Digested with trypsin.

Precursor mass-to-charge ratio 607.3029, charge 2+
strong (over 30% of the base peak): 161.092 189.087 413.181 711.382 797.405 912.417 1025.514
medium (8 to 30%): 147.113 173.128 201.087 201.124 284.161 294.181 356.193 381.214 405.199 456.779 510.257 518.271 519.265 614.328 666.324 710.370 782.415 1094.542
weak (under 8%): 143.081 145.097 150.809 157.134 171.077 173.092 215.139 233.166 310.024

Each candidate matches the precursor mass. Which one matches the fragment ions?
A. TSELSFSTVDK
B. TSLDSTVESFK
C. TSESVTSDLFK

Answer: B
Matched b and y ions by option: 3 for A, 8 for B and 5 for C.

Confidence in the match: confident
Explained peaks:
y_1: 147.113
a_2: 161.092
b_2-H2O: 171.077
int. SL-CO: 173.128
b_2: 189.087
int. SL: 201.124
b_3-H2O: 284.161
y_2: 294.181
y_3: 381.214
y_4: 510.257
y_6: 710.370
y_7: 797.405
y_9: 1025.514
y_10-H2O: 1094.542